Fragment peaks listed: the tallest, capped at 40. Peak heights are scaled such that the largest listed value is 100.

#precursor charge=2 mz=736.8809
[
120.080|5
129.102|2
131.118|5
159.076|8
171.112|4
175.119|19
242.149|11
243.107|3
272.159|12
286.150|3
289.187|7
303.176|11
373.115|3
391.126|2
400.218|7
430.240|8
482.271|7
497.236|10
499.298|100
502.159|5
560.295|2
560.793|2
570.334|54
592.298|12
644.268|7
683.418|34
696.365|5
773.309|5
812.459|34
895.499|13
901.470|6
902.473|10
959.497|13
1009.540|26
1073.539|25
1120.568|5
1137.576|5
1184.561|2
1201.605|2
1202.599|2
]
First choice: TGLQNM[Oxidation]ELAPVQR
Assignment confidence: secure, 99%
Other possibilities: none close
Chemical formula: C61H105N19O21S
Calculated mass: 1471.7453 Da
Share of listed intensity explained: 86%
Bond coverage: 10 of 12
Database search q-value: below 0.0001
Species: Mus musculus
Observed mass: 1471.747 Da
Peak labels:
b2+: 159.076
GL internal: 171.112
y1+: 175.119
LQ internal: 242.149
QN internal: 243.107
b3+: 272.159
y2-NH3+: 286.150
y2+: 303.176
NM[Oxidation]E-H2O internal: 373.115
NM[Oxidation]E internal: 391.126
b4+: 400.218
y4-NH3+: 482.271
b5-NH3+: 497.236
y4+: 499.298
y5+: 570.334
y10-H2O++: 592.298
b6-NH3+: 644.268
y6+: 683.418
b7-NH3+: 773.309
y7+: 812.459
y8-CH4SO+: 895.499
y8+: 959.497
y9-CH4SO+: 1009.540
y9+: 1073.539
y10-NH3+: 1184.561
y10+: 1201.605
y10+ 13C: 1202.599

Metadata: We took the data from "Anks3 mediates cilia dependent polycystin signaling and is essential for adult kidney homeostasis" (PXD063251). Species sampled: Mus musculus. Anti-Anks3 immunoprecipitation with Protein G magnetic beads; SDS-PAGE, 75 kDa band excised, in-gel reduction, alkylation and trypsin digestion; nanoACQUITY C18 nanoLC, Orbitrap HCD MS/MS, label-free quantitation, triplicate injections. Enzymatic digestion was performed using trypsin. Which instrument? Q Exactive Plus.